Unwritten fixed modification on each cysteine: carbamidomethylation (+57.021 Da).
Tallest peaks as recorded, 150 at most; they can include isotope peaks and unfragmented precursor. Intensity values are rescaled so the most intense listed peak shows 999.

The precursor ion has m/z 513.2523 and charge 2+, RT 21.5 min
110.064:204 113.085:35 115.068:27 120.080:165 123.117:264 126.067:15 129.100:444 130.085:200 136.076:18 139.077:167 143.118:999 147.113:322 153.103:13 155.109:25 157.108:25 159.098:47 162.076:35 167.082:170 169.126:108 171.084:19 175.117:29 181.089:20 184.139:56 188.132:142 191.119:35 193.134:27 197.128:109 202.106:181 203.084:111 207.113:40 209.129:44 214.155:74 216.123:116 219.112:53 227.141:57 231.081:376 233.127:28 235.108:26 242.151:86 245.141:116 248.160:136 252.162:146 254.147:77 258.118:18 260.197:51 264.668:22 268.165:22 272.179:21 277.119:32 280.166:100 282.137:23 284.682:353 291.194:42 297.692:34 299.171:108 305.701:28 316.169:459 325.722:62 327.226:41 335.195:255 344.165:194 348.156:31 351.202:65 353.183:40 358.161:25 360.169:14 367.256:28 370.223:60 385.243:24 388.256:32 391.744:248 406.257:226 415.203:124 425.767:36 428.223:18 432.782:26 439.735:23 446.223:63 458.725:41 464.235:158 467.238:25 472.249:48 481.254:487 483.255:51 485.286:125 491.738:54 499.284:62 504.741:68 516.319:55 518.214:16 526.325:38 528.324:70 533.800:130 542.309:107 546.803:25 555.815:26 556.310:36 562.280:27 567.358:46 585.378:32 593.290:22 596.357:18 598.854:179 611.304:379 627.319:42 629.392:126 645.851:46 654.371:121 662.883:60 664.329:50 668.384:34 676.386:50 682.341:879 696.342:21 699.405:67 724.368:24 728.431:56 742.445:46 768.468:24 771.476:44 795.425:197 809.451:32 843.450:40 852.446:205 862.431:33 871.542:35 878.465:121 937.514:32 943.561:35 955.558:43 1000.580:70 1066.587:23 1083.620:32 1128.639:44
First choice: (ac)-MGLAFESTK
Assignment confidence: very likely, 90%
Also possible: none
Molecular formula: C45H72N10O15S | Theoretical neutral mass: 1024.4899 Da | Backbone bonds with an ion: 8 of 8 | Protein match: Apolipoprotein B-100 (APOB, P04114) | Organism: Homo sapiens | Measured neutral mass: 1024.490 Da | Order not fixed by the main ion series: none
Ion assignments: 120.080: F immonium; 130.085: y1-NH3; 147.113: y1; 203.084: a2; 231.081: b2; 242.151: internal-GLA; 248.160: y2; 316.169: a3; 335.195: y3; 344.165: b3; 348.156: internal-AFE; 415.203: b4; 446.223: y4-H2O; 464.235: y4; 504.741: p-NH3++; 593.290: y5-H2O; 611.304: y5; 664.329: y6-H2O; 682.341: y6; 795.425: y7; 852.446: y8

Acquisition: Species sampled: Homo sapiens. Sample details: material: amniotic fluid. Proteolysis was carried out with trypsin. For these measurements the instrument was Orbitrap Exploris 480.